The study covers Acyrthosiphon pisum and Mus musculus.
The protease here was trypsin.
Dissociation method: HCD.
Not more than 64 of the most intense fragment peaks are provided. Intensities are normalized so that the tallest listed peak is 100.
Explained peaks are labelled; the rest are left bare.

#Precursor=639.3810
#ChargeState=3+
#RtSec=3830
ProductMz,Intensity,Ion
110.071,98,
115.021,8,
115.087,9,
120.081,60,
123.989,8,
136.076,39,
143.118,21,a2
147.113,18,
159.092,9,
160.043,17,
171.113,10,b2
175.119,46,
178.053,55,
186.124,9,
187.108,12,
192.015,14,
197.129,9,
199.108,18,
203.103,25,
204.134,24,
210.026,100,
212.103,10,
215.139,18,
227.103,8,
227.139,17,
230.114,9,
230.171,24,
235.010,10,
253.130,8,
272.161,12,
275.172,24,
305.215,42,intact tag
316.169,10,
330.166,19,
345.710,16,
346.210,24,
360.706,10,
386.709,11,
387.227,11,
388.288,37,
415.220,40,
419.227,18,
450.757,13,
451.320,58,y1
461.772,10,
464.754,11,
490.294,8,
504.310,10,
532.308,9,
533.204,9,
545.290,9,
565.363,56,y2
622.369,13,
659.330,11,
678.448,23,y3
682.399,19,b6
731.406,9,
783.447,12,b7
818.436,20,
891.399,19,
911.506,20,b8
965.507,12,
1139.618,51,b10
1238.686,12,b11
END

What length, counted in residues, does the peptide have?
14 amino acid residues.

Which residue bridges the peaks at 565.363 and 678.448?
The gap amounts to 113.085; the matching residue is leucine or isoleucine (L/I) at residue mass 113.084.

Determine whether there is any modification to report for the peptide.
Yes. Present: a TMTpro tag on K14.

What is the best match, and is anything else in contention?
GLNRIQTQIDVINK[TMTpro] 0.99

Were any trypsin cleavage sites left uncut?
1; cleavage was missed after R4.

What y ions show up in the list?
y1, y2 and y3.

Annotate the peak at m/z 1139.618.
For m/z 1139.618, the assignment is b10: the first 10 residues (GLNRIQTQID), charge 1+.

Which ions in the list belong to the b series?
b2, b6, b7, b8, b10 and b11.